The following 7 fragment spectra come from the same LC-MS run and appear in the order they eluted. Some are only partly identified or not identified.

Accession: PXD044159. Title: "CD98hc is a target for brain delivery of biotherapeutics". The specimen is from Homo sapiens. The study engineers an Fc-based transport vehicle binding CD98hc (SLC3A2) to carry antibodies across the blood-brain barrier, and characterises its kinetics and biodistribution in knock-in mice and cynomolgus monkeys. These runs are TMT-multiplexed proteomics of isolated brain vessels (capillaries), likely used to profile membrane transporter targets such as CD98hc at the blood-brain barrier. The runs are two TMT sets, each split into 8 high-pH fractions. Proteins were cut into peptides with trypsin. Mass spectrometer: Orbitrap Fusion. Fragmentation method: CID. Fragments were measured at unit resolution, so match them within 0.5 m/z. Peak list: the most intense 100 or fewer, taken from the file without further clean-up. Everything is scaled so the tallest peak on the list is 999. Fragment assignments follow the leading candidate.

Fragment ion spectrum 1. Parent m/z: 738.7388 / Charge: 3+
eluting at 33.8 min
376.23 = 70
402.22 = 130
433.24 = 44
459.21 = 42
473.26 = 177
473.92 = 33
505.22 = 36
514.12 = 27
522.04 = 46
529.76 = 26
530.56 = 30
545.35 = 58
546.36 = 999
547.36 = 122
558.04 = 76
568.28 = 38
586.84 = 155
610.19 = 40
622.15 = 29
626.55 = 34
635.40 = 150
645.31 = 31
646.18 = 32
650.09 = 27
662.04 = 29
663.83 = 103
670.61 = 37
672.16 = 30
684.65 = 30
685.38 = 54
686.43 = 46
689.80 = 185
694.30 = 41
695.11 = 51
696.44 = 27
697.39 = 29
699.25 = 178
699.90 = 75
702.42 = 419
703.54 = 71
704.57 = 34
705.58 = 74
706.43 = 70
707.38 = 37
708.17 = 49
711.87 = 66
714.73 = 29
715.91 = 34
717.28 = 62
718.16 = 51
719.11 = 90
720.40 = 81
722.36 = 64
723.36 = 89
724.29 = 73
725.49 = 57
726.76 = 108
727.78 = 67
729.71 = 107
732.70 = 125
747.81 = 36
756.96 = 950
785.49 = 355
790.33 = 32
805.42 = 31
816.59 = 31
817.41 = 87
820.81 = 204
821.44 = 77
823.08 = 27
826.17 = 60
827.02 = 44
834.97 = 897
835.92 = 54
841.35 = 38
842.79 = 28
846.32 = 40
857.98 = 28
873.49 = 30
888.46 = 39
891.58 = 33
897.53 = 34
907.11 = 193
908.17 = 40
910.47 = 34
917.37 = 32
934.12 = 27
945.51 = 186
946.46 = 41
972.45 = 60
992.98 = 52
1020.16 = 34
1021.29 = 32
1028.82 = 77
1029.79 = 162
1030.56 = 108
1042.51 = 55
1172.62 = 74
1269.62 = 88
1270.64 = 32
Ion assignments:
376.23,y1
402.22,b2
433.24,y2
473.26,y8^2 or b5^2
546.36,y3
547.36,y3 iso1
586.84,b8^2
635.40,y12^2 or b9^2
645.31,y4
663.83,b10^2
699.25,b11^2
702.42,y5
703.54,y5 iso1
732.70,precursor-H2O^3
756.96,b12^2
785.49,b13^2
817.41,y6
834.97,b14^2
888.46,y7
907.11,y15^2
945.51,y8 or b5
1042.51,y9
1172.62,b8
1269.62,y12 or b9
Proposed peptides:
- [TMT6plex]-GDK[TMT6plex]GEP[Oxidation]GGPGADGVP[Oxidation]GK[TMT6plex]	70%

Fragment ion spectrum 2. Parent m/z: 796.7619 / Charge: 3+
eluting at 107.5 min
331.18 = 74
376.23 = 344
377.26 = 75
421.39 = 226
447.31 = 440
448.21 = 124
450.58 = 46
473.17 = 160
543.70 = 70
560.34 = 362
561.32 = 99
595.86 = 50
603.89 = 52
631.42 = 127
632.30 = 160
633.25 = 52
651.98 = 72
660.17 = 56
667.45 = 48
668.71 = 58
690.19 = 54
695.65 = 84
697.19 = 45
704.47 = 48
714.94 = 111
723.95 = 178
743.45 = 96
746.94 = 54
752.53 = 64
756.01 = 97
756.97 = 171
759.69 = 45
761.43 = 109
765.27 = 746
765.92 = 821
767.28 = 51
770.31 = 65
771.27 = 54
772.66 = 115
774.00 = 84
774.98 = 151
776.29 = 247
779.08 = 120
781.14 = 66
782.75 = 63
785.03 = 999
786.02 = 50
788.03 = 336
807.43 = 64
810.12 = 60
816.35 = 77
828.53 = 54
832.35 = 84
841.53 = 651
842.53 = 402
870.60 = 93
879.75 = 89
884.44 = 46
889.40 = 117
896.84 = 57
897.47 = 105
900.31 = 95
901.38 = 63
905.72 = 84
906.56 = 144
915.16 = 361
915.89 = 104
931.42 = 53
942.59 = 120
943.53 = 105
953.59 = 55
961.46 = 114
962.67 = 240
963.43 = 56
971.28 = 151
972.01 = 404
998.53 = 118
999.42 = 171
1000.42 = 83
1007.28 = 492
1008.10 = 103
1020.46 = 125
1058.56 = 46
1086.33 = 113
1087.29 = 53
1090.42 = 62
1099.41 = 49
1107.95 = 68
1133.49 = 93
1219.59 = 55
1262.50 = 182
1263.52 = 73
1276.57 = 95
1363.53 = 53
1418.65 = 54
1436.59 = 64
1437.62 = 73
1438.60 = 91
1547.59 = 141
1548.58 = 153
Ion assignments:
376.23,y1
377.26,y1 iso1
421.39,y6^2
447.31,y2
448.21,y2 iso1
473.17,b3
560.34,y3
561.32,y3 iso1
631.42,y4
651.98,y11^2
695.65,y12^2
714.94,b13-H2O^2
723.95,b13^2
765.27,b14-H2O^2
841.53,y6
842.53,y6 iso1
870.60,b16-H2O^2
879.75,b16^2
900.31,b7
901.38,b7 iso1
915.16,y16^2 or b17^2
942.59,y7
962.67,b18-H2O^2
999.42,b8
1000.42,b8 iso1
1007.28,b19^2
1547.59,b14
1548.58,b14 iso1
Proposed peptides:
- [TMT6plex]-N[Deamidated]GASPNEVSSDGTTPLAIAK[TMT6plex]	95%
PTMs: a TMT 6/10/11-plex tag on the N-terminus, deamidation on N1 and a TMT 6/10/11-plex tag on K20; Cleavages seen: 10 of 19; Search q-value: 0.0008; Source protein: Ankyrin-1 (ANK1, P16157); Order taken from the database: N1-A3, S4-E7, S10-T13, P15-L16

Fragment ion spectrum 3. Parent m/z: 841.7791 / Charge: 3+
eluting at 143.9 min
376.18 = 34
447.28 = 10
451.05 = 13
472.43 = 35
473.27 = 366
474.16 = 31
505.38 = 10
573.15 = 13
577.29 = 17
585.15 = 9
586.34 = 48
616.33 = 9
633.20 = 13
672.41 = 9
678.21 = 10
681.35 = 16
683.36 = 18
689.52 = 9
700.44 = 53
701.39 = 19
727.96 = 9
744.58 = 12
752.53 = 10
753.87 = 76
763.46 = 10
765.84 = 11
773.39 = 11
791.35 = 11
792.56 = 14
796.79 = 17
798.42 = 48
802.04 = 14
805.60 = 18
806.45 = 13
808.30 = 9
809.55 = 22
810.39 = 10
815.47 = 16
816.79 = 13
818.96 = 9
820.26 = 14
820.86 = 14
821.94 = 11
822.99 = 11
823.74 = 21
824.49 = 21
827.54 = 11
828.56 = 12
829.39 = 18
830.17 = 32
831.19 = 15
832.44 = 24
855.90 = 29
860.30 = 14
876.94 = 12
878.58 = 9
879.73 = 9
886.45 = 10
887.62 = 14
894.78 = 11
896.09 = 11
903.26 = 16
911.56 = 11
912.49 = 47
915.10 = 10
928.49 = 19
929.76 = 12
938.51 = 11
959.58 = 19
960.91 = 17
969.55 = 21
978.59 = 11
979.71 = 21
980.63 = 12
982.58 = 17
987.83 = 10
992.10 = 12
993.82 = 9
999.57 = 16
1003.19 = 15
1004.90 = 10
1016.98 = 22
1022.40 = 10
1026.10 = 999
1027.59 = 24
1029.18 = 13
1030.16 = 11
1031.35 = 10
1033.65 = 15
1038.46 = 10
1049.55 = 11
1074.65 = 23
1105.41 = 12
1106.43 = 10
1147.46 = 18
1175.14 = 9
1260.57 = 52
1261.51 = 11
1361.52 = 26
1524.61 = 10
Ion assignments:
376.18,y1
472.43,b2
473.27,y2
474.16,y2 iso1
586.34,y3
700.44,y4
753.87,b11-H2O^2
855.90,b13^2
969.55,b15^2
1016.98,b16-H2O^2
1026.10,b16^2
1260.57,b9
1261.51,b9 iso1
1361.52,b10
Proposed peptides:
- [TMT6plex]-EITQDTN[Deamidated]DITYADLNLPK[TMT6plex]	85%
PTMs: a TMT 6/10/11-plex tag on the N-terminus, deamidation on N7 and a TMT 6/10/11-plex tag on K18; Cleavages seen: 8 of 17; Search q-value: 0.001; Source protein: Tyrosine-protein phosphatase non-receptor type substrate 1 (SIRPA, P78324); Order taken from the database: E1-I2, T3-I9, Y11-D13

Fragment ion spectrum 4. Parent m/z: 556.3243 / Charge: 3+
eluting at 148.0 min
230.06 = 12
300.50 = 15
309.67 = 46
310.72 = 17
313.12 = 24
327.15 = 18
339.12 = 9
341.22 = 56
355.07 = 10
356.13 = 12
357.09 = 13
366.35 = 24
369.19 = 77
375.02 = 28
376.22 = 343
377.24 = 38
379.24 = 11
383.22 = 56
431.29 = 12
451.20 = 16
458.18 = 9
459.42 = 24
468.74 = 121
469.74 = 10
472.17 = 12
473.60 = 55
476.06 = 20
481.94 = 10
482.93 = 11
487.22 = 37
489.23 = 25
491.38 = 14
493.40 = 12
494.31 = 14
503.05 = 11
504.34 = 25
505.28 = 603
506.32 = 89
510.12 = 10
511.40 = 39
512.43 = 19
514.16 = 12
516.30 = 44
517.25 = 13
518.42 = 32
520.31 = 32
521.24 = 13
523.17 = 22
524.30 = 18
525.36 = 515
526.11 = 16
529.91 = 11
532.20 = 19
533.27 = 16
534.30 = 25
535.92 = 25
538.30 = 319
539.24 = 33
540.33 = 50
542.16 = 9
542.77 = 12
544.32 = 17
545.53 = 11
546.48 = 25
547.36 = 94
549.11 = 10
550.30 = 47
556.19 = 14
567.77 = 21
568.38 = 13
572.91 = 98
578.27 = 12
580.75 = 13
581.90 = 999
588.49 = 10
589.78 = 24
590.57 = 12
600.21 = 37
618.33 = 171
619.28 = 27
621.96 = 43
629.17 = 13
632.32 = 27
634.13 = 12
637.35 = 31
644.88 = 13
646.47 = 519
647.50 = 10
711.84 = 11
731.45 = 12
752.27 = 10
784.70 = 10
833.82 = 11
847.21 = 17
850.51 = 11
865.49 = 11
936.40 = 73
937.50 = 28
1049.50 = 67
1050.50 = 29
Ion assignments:
309.67,y3^2
376.22,y1
377.24,y1 iso1
468.74,b9^2
487.22,y2-H2O
505.28,y2
506.32,y2 iso1
525.36,b10^2
572.91,b11-H2O^2
581.90,b11^2
618.33,y3
619.28,y3 iso1
646.47,b12^2
936.40,b9
937.50,b9 iso1
1049.50,b10
1050.50,b10 iso1
Proposed peptides:
- EGHVETVLALLEK[TMT6plex]	99%
PTMs: a TMT 6/10/11-plex tag on K13; Cleavages seen: 4 of 12; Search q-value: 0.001; Source protein: Ankyrin-1 (ANK1, P16157); Order taken from the database: E1-A9

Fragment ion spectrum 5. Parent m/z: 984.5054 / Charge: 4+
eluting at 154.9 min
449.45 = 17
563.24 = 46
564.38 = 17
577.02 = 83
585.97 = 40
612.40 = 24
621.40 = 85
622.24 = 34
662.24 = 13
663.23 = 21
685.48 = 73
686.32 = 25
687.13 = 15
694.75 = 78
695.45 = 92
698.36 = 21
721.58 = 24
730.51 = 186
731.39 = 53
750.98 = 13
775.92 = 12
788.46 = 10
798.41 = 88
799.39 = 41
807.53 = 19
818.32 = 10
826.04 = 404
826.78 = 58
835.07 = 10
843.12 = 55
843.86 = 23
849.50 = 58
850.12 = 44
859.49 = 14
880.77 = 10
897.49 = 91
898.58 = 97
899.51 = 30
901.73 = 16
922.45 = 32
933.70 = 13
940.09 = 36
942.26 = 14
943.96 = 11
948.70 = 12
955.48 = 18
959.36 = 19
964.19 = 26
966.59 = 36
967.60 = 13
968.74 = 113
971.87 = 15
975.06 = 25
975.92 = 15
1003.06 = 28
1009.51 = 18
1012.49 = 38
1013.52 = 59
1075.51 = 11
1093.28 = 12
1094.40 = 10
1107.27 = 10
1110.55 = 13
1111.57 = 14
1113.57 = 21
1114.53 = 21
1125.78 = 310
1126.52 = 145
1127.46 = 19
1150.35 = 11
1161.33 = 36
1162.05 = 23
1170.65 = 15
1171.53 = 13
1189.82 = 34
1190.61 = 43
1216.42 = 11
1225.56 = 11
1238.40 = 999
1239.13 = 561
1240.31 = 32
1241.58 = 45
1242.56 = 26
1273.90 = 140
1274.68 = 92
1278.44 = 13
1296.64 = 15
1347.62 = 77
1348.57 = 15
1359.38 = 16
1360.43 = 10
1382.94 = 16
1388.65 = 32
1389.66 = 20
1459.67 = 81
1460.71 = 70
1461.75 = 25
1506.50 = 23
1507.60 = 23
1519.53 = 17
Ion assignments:
621.40,b10^2
685.48,b4
686.32,b4 iso1
698.36,y6
730.51,b12^2
798.41,b5
826.04,y24^3
897.49,b6
898.58,y26^3
1012.49,b7
1113.57,b8
1125.78,y21^2
1189.82,y23^2
1238.40,y24^2
1241.58,b10
1242.56,b10 iso1
1273.90,y25^2
1388.65,b11
1389.66,b11 iso1
1459.67,b12
1460.71,b12 iso1
Proposed peptides:
- [TMT6plex]-QVEVIVDTGAM[Oxidation]APGAPQVQAEEAELTVEAGHTATLR via the M+1 peak	40%
- [TMT6plex]-QVEVIVDTGAM[Oxidation]APGAPQVQ[Deamidated]AEEAELTVEAGHTATLR	40%
The 1 Da shift has two readings: isotope or deamidation.

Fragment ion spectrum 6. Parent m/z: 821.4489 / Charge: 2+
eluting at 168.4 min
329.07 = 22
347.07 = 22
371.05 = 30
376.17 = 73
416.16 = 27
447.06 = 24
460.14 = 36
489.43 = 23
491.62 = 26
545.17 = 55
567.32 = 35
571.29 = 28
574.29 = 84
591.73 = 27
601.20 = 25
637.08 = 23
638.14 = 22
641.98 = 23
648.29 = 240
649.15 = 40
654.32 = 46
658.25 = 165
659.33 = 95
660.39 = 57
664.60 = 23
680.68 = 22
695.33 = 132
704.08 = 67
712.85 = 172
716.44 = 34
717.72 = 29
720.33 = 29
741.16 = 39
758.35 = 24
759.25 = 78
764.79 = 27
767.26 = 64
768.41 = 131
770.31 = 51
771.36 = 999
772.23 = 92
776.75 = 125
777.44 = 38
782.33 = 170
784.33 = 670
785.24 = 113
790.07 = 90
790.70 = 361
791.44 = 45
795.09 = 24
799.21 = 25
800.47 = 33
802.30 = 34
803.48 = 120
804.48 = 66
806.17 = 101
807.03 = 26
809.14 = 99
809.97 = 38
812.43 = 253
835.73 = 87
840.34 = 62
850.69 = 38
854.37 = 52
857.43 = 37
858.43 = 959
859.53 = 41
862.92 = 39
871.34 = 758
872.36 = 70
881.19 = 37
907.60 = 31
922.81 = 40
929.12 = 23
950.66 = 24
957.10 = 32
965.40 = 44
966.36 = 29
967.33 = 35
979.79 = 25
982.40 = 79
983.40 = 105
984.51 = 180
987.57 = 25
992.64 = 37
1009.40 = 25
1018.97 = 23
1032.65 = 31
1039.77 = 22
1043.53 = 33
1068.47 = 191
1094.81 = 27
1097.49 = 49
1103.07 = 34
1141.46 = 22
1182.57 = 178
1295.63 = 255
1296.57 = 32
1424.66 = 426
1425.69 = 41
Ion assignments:
329.07,y3-H2O
347.07,y3
416.16,b2
460.14,y4
545.17,b3
574.29,y5
658.25,b4
767.26,y7-NH3
771.36,b5
772.23,b5 iso1
784.33,y7
785.24,y7 iso1
812.43,precursor-H2O^2
840.34,b6-H2O
854.37,y8-NH3
858.43,b6
859.53,b6 iso1
871.34,y8
872.36,y8 iso1
984.51,y9
1068.47,b8
1097.49,y10
1182.57,b9
1295.63,b10
1296.57,b10 iso1
1424.66,b11
1425.69,b11 iso1
Proposed peptides:
- [TMT6plex]-GEELLSPLNLEQA	99%
PTMs: a TMT 6/10/11-plex tag on the N-terminus; Cleavages seen: 9 of 12; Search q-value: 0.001; Source protein: Unconventional myosin-Ic (MYO1C, O00159); Termini: one end was not made by the enzyme; Order taken from the database: G1-E2, P7-L8, Q12-A13

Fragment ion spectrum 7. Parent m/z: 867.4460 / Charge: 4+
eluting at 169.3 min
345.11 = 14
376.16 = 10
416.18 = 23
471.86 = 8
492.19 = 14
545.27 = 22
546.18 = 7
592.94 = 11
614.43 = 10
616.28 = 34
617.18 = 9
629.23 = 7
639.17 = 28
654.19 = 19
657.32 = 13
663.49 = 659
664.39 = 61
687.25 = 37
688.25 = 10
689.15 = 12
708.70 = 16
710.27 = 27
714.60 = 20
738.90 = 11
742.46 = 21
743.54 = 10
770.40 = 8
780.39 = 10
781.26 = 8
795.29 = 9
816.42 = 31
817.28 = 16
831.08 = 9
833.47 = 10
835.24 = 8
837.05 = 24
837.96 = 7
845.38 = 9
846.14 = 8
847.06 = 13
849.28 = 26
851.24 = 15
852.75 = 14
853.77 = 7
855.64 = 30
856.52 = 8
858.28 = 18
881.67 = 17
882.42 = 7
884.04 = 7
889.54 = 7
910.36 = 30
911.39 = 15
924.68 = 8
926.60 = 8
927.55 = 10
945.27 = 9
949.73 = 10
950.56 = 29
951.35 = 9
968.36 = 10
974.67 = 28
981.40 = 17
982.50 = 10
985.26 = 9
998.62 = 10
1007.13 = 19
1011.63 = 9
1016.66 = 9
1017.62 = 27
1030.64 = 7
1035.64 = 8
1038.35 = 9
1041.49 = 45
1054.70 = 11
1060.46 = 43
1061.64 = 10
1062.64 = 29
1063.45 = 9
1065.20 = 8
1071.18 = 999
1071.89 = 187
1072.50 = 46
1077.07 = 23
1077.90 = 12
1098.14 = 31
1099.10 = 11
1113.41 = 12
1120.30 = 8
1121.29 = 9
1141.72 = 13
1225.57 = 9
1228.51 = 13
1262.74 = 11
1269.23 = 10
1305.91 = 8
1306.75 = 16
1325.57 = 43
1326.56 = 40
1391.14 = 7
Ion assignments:
416.18,y4
545.27,y5
546.18,y5 iso1
616.28,y6
617.18,y6 iso1
663.49,y13^2
687.25,y7
688.25,y7 iso1
742.46,b5
743.54,b5 iso1
816.42,y8
817.28,y8 iso1
1071.18,b17^2
1077.07,y20^2
1325.57,y13
1326.56,y13 iso1
Proposed peptides:
- [TMT6plex]-QAEAILSNQEYTLAHLEPPDSLEAAEAGIR via the M+1 peak	70%
- [TMT6plex]-QAEAILSN[Deamidated]QEYTLAHLEPPDSLEAAEAGIR	5%
The 1 Da shift has two readings: isotope or deamidation.